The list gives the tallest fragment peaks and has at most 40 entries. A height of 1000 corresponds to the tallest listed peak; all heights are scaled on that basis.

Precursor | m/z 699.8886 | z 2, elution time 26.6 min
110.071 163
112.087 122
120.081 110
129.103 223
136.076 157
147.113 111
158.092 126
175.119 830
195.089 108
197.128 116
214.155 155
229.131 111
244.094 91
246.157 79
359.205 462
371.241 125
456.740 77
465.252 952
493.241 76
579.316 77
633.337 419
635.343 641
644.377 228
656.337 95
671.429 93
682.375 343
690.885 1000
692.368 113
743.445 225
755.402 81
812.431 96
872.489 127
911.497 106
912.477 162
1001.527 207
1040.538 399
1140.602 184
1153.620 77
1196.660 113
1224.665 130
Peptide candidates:
1) QIREEVGVEIAR - very strong, 99%
PTMs: none
Calculated monoisotopic mass: 1397.7627 Da
Precursor error: -0.0 ppm
Bonds covered: 10 of 11
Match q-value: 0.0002
Observed mass: 1397.763 Da
Order not shown by the fragments: Q1-I2
Fragment matches:
112.087 immonium R-NH3
158.092 y1-NH3
175.119 y1
214.155 a2
229.131 y2-NH3
246.157 y2
579.316 y10^2+
644.377 y6
656.337 b5
690.885 prec-H2O^2+
743.445 y7
755.402 b6
812.431 b7
872.489 y8
911.497 b8
1001.527 y9
1040.538 b9
1140.602 y10-NH3
1153.620 b10
1196.660 a11
1224.665 b11

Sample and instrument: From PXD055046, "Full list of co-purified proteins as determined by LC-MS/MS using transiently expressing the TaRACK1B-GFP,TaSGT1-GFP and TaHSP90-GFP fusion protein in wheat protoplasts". Derived from Triticum aestivum. The sample: material: protoplasts; genotype: transient expression of TaSGT1-GFP; treatment: bait TaSGT1-GFP; time: 16 h after transfection; extract: immunoprecipitation eluate. The peptides come from proteins digested with trypsin. Precursors were fragmented using HCD.